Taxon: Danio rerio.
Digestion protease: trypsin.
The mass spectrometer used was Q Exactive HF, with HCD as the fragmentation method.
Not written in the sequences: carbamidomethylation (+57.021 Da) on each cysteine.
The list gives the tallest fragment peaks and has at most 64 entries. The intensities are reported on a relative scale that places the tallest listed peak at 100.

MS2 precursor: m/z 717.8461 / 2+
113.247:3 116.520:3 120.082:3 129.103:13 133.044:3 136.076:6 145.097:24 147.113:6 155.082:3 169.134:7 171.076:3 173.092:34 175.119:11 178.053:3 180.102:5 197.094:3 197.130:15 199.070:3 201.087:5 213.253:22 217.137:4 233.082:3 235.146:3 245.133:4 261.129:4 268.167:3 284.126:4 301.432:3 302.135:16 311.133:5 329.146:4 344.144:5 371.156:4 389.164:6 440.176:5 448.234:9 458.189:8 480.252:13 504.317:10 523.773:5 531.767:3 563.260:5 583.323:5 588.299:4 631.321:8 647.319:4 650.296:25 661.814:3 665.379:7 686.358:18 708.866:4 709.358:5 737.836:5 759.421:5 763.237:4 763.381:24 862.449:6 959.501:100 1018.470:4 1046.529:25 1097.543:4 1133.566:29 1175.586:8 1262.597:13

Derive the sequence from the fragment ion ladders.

Precursor m/z 717.8461 at 2+ works out to 1433.678 Da neutral mass.

Start at 19.018 (water plus a proton) and follow the y series from the C-terminus:
y1 175.119: +156.101 = R
y3 448.234: +273.115 = a gap that fits C(+57.02) + L/I, or S + W (order open)
y4 563.260: +115.026 = D
y5 650.296: +87.036 = S
y6 763.381: +113.085 = L/I
y7 862.449: +99.068 = V
y8 959.501: +97.052 = P
y9 1046.529: +87.028 = S
y10 1133.566: +87.037 = S
y11 1262.597: +129.031 = E
MH+ - last y ion: 172.09 = a gap that fits A + T (order open)

Here is the b series, read from the N-terminus and starting from a proton (1.007):
b2 173.092: +172.085 = a gap that fits A + T (order open)
b3 302.135: +129.043 = E
b4 389.164: +87.029 = S

Reading, N- to C-terminus: {172.085}ESSPVLSD{273.115}R (unresolved stretches are given as masses). Mass does not tell L from I, so L stands for either.

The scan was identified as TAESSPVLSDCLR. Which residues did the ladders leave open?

- TA: calculated 172.085, observed 172.085
- C(cam)L: calculated 273.115, observed 273.115
Whole peptide: calculated 1433.682 Da, measured 1433.678.

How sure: 0.99
Peak annotations: 133.044 is imm(C(cam)), 145.097 is a2, 155.082 is b2-H2O, 169.134 is PV-CO internal, 173.092 is b2, 175.119 is y1, 197.130 is PV internal, 201.087 is AE internal, 284.126 is b3-H2O, 302.135 is b3, 371.156 is b4-H2O, 389.164 is b4, 448.234 is y3, 458.189 is b5-H2O, 480.252 is y8²⁺, 523.773 is y9²⁺, 563.260 is y4, 650.296 is y5, 763.381 is y6, 862.449 is y7, 959.501 is y8, 1046.529 is y9, 1133.566 is y10, 1262.597 is y11